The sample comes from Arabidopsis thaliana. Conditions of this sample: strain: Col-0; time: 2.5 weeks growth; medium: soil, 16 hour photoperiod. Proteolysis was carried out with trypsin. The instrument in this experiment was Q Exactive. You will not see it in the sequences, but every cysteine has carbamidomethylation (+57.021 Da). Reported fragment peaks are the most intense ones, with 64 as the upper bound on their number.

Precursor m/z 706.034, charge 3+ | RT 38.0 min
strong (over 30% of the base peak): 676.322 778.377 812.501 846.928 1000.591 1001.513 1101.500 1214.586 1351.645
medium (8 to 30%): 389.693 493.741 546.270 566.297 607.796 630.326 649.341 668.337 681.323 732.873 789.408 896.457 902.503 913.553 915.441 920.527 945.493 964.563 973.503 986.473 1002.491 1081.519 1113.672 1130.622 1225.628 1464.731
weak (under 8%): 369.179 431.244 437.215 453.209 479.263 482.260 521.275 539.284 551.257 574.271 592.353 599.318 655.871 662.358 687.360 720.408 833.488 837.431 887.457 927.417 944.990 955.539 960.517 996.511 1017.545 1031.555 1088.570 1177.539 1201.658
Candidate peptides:
#1 LGGPVDILHLDAHPDIYDR: 99%
Mods: none; Chemical formula: C95H146N26O29; Bond coverage: 16 of 18; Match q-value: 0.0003
Fragment ions:
453.209: y3 +YDR
566.297: y4 +I
681.323: y5 +D
778.377: y6 +P
389.693: y6^2+
915.441: y7 +H
986.473: y8 +A
493.741: y8^2+
1101.500: y9 +D
551.257: y9^2+
1214.586: y10 +L
607.796: y10^2+
1351.645: y11 +H
676.322: y11^2+
1464.731: y12 +L
732.873: y12^2+
789.408: y13^2+ +I
846.928: y14^2+ +D
896.457: y15^2+ +V
944.990: y16^2+ +P
630.326: y16^3+
973.503: y17^2+ +G
668.337: y18^3+ +G
539.284: b6
902.503: b9 +ILH
1130.622: b11 +LD
1201.658: b12 +A
887.457: y15-H2O^2+
521.275: b6-H2O
369.179: int(GPVD)
437.215: int(HLDA)
479.263: int(DILH)
945.493: y16^2+ iso1